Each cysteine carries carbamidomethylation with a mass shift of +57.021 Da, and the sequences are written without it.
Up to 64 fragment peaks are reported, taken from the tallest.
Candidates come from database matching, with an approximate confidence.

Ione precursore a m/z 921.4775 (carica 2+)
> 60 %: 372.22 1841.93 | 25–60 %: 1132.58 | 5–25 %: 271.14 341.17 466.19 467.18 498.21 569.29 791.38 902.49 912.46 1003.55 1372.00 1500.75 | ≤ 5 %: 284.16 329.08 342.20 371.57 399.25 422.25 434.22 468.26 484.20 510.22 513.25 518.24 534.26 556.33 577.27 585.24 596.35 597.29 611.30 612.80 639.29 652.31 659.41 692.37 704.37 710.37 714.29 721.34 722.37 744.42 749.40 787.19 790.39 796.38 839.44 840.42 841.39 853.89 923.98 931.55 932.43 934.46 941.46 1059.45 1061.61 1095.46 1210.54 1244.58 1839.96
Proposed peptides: {"LLN[Deamidated]GPDVETGTSTAIPQK": "very likely"}
Chemical formula: C79H132N20O30; Mass error: -0.7 ppm; Intensity explained: 57%; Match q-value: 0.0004; Taxon: Mus musculus; Stretches of unproven order: L1-N3, P5-D6, G10-T11, S12-T13, A14-I15, P16-K18
Interpreted peaks: y3 = 372.22 | y5 = 556.33 | y7 = 744.42 | y9 = 902.49 | y10 = 1003.55 | y11 = 1132.58 | y14(2+) = 722.37 | y15 = 1500.75 | b3 = 342.20 | b6 = 611.30 | b7 = 710.37 | b7-H2O = 692.37 | p-H2O(2+) = 912.46 | p = 1841.93

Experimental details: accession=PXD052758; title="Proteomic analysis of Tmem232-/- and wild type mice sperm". The biological source of the sample is Mus musculus. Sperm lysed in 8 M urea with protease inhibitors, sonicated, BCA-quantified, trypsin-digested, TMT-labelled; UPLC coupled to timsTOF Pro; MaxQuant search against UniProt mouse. Sample conditions: material: sperm from caudal epididymis; time: 8 weeks old; multiplexed genotypes: Tmem232 knockout and wild type. Enzymatic digestion was performed using trypsin. The mass spectrometer used for acquisition was timsTOF Pro. The peak lists were processed by MaxQuant, which moves fragments of known charge to their 1+ m/z.